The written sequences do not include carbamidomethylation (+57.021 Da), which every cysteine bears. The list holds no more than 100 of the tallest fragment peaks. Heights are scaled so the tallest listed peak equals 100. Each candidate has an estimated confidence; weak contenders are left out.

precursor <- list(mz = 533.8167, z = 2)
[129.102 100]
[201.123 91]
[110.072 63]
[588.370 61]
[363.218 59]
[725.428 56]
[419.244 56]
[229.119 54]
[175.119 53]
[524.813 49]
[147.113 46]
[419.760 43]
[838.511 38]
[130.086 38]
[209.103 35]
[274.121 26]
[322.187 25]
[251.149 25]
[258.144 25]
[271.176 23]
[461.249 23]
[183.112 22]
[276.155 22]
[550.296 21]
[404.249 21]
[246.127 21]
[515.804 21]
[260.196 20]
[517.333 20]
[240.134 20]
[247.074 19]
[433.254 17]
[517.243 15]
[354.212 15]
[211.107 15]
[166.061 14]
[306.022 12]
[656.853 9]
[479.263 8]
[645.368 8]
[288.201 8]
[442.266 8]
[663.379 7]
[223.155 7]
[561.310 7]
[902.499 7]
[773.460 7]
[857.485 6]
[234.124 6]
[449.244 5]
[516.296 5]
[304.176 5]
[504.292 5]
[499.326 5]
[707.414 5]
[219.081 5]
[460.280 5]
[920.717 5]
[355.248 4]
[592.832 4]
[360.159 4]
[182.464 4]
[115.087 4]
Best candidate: EVLHALKEK - high
Mods: none | Formula: C48H83N13O14 | Monoisotopic mass: 1065.6182 Da | Precursor error: +0.6 ppm | Matched intensity: 72% | Bonds covered: 7 of 8 | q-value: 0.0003 | From protein: m-AAA protease-interacting protein 1, mitochondrial (MAIP1, Q8WWC4) | Organism: Homo sapiens | Residues the ladder does not order: E1-V2
Marked peaks:
| m/z | ion |
|---|---|
| 147.113 | y1+ |
| 276.155 | y2+ |
| 404.249 | y3+ |
| 517.333 | y4+ |
| 588.370 | y5+ |
| 725.428 | y6+ |
| 363.218 | y6++ |
| 838.511 | y7+ |
| 419.760 | y7++ |
| 229.119 | b2+ |
| 479.263 | b4+ |
| 240.134 | b4++ |
| 550.296 | b5+ |
| 663.379 | b6+ |
| 129.102 | y1-H2O+ |
| 130.086 | y1-NH3+ |
| 258.144 | y2-H2O+ |
| 499.326 | y4-H2O+ |
| 707.414 | y6-H2O+ |
| 354.212 | y6-H2O++ |
| 211.107 | b2-H2O+ |
| 461.249 | b4-H2O+ |
| 645.368 | b6-H2O+ |
| 773.460 | b7-H2O+ |
| 902.499 | b8-H2O+ |
| 201.123 | a2+ |
| 524.813 | precursor-H2O++ |
| 209.103 | internal HA |
| 223.155 | internal LH-CO |
| 251.149 | internal LH |
| 322.187 | internal LHA |
| 442.266 | internal ALKE |
| 110.072 | Imm-H |

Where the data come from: The material is from Homo sapiens. Sample details: run type: fraction series; material: kidney cortex biopsy, pooled; fraction: gel slice 20. Proteolysis was carried out with trypsin. Which instrument? Q Exactive HF.